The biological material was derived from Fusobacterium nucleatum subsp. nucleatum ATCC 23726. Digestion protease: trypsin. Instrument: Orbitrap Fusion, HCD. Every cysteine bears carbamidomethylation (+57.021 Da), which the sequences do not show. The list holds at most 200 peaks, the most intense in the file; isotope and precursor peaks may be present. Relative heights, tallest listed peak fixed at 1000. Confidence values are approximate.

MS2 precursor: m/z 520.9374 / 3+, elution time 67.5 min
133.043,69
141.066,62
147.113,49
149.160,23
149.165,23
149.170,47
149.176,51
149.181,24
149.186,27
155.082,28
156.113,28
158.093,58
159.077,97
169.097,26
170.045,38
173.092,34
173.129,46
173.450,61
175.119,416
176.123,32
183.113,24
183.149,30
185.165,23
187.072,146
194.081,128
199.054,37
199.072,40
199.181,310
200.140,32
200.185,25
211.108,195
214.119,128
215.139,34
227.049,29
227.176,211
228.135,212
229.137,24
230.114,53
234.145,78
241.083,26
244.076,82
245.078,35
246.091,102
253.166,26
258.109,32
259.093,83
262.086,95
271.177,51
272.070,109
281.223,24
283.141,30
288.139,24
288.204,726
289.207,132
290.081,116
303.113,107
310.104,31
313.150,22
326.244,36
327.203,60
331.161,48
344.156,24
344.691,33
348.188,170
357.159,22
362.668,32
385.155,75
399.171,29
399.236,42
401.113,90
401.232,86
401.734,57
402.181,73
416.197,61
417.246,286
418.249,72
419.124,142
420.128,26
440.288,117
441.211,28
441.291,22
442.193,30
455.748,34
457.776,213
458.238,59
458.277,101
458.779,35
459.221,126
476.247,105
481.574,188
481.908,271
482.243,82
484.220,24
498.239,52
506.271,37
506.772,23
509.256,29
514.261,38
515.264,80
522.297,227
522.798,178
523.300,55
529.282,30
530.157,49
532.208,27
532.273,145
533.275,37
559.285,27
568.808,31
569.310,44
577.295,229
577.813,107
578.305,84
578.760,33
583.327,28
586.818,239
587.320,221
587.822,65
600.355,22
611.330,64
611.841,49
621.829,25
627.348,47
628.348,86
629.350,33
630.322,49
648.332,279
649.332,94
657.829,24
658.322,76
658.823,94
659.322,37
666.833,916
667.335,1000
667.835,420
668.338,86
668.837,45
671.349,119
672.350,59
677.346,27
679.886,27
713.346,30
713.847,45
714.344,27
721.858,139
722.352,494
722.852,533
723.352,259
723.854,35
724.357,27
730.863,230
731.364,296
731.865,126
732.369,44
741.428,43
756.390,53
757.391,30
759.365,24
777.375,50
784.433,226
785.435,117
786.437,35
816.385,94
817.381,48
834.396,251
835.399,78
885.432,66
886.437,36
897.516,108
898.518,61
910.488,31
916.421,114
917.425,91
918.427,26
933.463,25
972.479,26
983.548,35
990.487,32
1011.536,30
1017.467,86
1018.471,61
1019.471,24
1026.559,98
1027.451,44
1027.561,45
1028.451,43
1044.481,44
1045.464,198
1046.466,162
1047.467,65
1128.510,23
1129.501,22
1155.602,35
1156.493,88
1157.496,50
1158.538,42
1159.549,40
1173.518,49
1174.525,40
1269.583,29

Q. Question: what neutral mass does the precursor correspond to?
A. The calculation (m/z − 1.00728) × 3 returns 1559.790 Da.

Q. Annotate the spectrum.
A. y1 (147.113), y2 (234.145), y3 (348.188), y4 (476.247), y5 (577.295), y6 (648.332), y7 (777.375), y8 (834.396), y9 (933.463), y10 (990.487), b2 (227.176), b3 (326.244), b4 (440.288), b6 (628.348), b8 (784.433), y3-NH3 (331.161), y4-H2O (458.238), y4-NH3 (459.221), y4-NH3²⁺ (230.114), y5-H2O (559.285), y6-H2O (630.322), y7-H2O (759.365), y8-H2O (816.385), y10-H2O (972.479), y13-H2O²⁺ (658.823), a2 (199.181), a6 (600.355), p-NH3³⁺ (515.264), internal GVG (214.119), internal GEA (258.109), internal MGV (288.139), internal NMG (303.113), internal IVN (327.203), internal TQN (344.156), internal VNMG (402.181), a2 M+1 (200.185), b4 M+1 (441.291), b6 M+1 (629.350), y6 M+1 (649.332), y13-H2O²⁺ M+1 (659.322), b8 M+1 (785.435), b8 M+2 (786.437), y8-H2O M+1 (817.381), y8 M+1 (835.399)

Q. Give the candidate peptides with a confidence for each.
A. IIVNMGVGEATQNSK, good, 90% / VQCEEILRDEIR with an M+1 precursor, speculative, 5%

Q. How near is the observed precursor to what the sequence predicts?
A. From the calculated m/z, 520.9399, an error of -4.7 ppm follows.

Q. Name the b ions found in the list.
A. b2, b3, b4, b6 and b8.

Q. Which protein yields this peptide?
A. Large ribosomal subunit protein uL5 (rplE, Q8RIG8), residues 38 to 52.

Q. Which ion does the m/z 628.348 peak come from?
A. m/z 628.348 is assigned as b6, that is, the first 6 residues (IIVNMG), charge 1+.